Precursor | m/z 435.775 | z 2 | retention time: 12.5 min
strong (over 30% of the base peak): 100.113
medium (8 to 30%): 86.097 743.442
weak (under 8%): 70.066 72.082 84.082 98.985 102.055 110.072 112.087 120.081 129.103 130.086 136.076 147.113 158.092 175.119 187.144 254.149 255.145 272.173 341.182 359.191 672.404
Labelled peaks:
* 70.066 = immonium P
* 86.097 = immonium L/I
* 112.087 = immonium R-NH3
* 158.092 = y_1-NH3
* 175.119 = y_1
* 187.144 = a_2
* 255.145 = y_2-NH3
* 272.173 = y_2
Proposed peptide: TLAISLPR
How sure: 90%
Other candidates: nothing close
Formula: C39H71N11O11
Matched intensity: 21%
Cleavages seen: 2 of 7
Neutral mass: 869.535 Da
Residues the ladder does not order: T1-L6

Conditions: Taxon: Glycine max. The study looks for proteins that associate with soybean isoflavone synthase 2 (GmIFS2) in stems infected with Sclerotinia sclerotiorum, to characterise the isoflavonoid metabolon linked to glyceollin biosynthesis. GmIFS2-YFP transgenic plants were pulled down with anti-GFP beads and compared with wild-type extracts spiked with recombinant YFP, with three biological replicates per group. Recorded for this sample: strain: Williams 82; material: stem; genotype: GmIFS2-YFP transgenic; treatment: Sclerotinia sclerotiorum infection; extract: anti-GFP co-immunoprecipitation. Digest: trypsin. MS used: Q Exactive.